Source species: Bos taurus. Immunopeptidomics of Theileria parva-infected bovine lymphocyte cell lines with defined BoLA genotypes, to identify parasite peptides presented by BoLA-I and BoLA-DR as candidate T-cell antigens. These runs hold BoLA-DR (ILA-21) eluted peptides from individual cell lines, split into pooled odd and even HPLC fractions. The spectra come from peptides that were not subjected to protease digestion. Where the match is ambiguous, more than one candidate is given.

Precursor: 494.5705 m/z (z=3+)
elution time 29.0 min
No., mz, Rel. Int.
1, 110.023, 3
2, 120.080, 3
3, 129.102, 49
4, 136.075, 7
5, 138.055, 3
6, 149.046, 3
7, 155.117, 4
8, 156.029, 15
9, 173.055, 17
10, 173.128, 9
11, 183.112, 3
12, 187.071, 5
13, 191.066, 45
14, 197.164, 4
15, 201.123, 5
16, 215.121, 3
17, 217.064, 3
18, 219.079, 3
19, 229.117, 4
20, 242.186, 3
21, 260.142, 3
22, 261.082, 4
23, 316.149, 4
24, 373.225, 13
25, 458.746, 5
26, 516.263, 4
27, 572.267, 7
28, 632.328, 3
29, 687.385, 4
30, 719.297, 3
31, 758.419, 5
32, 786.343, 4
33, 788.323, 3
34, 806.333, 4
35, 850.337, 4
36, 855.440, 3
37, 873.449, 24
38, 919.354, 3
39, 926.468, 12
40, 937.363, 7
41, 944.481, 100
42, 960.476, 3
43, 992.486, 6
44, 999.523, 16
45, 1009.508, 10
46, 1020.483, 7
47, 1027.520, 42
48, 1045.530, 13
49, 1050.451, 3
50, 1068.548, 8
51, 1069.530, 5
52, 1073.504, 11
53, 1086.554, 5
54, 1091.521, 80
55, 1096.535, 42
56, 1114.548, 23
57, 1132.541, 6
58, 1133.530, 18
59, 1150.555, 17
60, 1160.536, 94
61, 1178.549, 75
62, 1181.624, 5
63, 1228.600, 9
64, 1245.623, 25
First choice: KIMKGEADAM(ox)SLDG (confidence 99%)
Theoretical neutral mass: 1480.6902 Da
Intensity explained: 65%
Protein: Serotransferrin (TF, Q29443)
Location: 402-415
Stretches of unproven order: K1-I2, K4-E6, D13-G14
Explained peaks: 191.066 y2+; 242.186 b2+; 373.225 b3+; 687.385 b6+; 758.419 b7+; 873.449 b8+; 944.481 b9+; 1091.521 b10+; 1178.549 b11+; 173.055 y2-H2O+; 855.440 b8-H2O+; 926.468 b9-H2O+; 1027.520 b10-CH4SO+; 1073.504 b10-H2O+; 1114.548 b11-CH4SO+; 1160.536 b11-H2O+; 1150.555 a11+; 173.128 internal-SL-CO; 183.112 internal-SL-H2O; 187.071 internal-GE; 201.123 internal-SL; 219.079 internal-AM(ox); 229.117 internal-LD; 260.142 internal-MK; 316.149 internal-SLD